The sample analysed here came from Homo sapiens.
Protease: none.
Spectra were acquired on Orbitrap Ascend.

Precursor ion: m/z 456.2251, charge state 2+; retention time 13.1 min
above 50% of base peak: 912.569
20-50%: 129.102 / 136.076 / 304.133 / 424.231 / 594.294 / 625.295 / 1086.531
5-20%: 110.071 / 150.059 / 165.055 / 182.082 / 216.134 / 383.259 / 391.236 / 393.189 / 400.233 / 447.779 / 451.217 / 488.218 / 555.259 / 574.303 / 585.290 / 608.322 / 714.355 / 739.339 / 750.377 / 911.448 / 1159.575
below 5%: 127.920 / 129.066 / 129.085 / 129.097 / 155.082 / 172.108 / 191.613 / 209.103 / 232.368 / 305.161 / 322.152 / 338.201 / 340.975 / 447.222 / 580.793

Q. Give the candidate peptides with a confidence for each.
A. SKAHPSPGM
How sure: 95%
Also possible: none found

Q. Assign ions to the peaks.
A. y3 at 304.133, b4 at 424.231, p at 911.448, y5 at 488.218, imm H at 110.071, b6 at 608.322, y1 at 150.059, int AHPS at 393.189, b2 at 216.134, p-H2O++ at 447.222, int HPS at 322.152

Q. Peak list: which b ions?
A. b2, b4 and b6.

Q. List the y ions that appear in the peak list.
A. y1, y3 and y5.

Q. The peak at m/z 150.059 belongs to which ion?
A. That's y1 at m/z 150.059, in other words the last residue (M), charge 1+.